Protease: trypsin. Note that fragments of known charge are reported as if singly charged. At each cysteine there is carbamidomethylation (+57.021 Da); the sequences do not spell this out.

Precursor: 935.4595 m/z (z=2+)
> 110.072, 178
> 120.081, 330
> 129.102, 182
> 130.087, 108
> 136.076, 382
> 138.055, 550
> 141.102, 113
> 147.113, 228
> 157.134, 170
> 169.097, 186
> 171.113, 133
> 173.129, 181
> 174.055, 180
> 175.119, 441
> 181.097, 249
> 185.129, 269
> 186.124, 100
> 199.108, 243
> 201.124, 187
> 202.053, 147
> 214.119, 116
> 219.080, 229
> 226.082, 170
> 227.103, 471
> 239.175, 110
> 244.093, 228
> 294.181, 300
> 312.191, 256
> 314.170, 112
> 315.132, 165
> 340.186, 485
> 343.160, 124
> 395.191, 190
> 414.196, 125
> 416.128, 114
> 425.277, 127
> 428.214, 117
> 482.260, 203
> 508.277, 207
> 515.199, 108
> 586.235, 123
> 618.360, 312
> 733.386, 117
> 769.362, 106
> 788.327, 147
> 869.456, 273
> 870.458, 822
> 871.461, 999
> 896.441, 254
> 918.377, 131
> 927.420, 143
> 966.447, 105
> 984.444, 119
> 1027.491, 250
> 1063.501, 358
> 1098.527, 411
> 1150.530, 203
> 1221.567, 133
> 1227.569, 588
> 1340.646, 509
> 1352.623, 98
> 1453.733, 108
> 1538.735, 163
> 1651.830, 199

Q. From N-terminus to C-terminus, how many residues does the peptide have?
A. Length: 17 residues.

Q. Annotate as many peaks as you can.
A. y1 +R = 175.12 | y6 = 618.36 | y7 +D = 733.39 | y8 +Y = 896.44 | y9 +M = 1027.49 | y10 +A = 1098.53 | y11 +E = 1227.57 | y12 +I = 1340.65 | y13 +L = 1453.73 | y15 +PT = 1651.83 | b2 +AM(+15.99) = 219.08 | int. PTL-H2O = 294.18 | int. PTL = 312.19 | int. IEA = 314.17 | int. PTLI = 425.28 | immonium Y = 136.08

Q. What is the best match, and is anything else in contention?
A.
1) AM(+15.99)PTLIEAMYDSSVAVR - 99%

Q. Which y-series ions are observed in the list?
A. y1, y6, y7, y8, y9, y10, y11, y12, y13 and y15.